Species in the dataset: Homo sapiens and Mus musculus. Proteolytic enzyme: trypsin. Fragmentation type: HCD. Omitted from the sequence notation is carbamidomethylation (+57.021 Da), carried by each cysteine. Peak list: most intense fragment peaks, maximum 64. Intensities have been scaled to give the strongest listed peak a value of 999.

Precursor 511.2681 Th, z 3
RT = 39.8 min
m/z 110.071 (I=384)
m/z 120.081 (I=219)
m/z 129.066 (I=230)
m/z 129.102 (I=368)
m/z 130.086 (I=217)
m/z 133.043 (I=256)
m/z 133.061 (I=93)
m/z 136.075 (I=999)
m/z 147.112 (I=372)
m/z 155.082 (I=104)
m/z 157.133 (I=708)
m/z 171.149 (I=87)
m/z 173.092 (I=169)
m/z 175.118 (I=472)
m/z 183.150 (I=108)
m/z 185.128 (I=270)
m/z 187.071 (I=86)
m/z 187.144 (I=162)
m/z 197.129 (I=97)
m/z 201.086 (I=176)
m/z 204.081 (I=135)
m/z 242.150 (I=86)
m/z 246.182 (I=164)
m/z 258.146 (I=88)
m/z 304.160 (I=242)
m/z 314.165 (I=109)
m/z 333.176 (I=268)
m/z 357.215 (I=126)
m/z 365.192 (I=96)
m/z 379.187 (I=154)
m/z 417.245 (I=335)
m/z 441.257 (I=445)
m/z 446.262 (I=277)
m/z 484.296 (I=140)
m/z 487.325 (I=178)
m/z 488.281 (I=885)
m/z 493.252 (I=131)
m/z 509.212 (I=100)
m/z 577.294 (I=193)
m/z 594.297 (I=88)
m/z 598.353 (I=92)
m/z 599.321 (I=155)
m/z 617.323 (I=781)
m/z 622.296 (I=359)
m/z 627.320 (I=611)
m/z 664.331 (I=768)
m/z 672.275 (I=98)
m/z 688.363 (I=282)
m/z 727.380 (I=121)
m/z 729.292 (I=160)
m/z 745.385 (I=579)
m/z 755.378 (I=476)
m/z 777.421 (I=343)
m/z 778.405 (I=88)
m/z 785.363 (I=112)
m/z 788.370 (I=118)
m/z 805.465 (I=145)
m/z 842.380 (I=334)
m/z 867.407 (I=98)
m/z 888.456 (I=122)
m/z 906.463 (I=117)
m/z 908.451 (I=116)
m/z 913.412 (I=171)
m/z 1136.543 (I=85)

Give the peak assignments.
* 147.11 = y_1 +K
* 333.18 = y_3 +GE
* 446.26 = y_4 +L
* 577.29 = y_5 +M
* 664.33 = y_6 +S
* 777.42 = y_7 +L
* 441.26 = b_4
* 627.32 = b_6 +AD
* 314.17 = b_6^2
* 755.38 = b_7 +Q
* 129.10 = y_1-H2O
* 130.09 = y_1-NH3
* 258.15 = y_2-H2O
* 888.46 = y_8-NH3
* 599.32 = a_6
* 727.38 = a_7

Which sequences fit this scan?
RGLNADQLSMLGEK (prob. 99%)

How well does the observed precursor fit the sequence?
By calculation the m/z is 511.2681, which means an error of 0.0 ppm.

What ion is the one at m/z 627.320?
m/z: 627.320 | Ion: b_6 | Description: the first 6 residues (RGLNAD), charge 1+